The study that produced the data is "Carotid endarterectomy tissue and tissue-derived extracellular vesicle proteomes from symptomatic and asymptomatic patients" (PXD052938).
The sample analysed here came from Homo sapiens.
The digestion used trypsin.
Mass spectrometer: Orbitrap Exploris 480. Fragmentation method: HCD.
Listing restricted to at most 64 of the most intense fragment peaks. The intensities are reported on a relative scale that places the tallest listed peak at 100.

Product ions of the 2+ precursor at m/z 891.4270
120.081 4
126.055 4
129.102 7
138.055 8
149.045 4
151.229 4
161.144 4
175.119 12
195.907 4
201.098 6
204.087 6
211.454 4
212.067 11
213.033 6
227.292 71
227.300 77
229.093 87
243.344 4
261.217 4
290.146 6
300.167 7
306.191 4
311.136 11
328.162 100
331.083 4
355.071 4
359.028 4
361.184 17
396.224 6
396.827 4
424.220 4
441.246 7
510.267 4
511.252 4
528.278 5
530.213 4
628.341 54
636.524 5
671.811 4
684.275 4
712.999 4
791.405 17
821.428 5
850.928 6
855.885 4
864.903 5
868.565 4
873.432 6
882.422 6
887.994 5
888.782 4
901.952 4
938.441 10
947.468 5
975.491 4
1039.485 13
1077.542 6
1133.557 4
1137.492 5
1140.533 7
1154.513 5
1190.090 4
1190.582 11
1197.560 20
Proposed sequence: NNVLSGGTTM[+15.9949]YPGIADR, probability 0.99
Modifications: oxidation on M10; Elemental formula: C74H120N22O27S; Calculated mass: 1780.8414 Da
Peak annotations: 175.119 = y1, 290.146 = y2, 361.184 = y3, 628.341 = y6, 791.405 = y7, 938.441 = y8, 1039.485 = y9, 1140.533 = y10, 1197.560 = y11, 229.093 = b2, 328.162 = b3, 441.246 = b4, 528.278 = b5, 1154.513 = b11, 975.491 = y9-CH4SO, 1133.557 = y11-CH4SO, 1190.582 = y12-CH4SO, 212.067 = b2-NH3, 311.136 = b3-NH3, 424.220 = b4-NH3, 510.267 = b5-H2O, 511.252 = b5-NH3, 1137.492 = b11-NH3, 201.098 = a2, 300.167 = a3, 882.422 = precursor-H2O++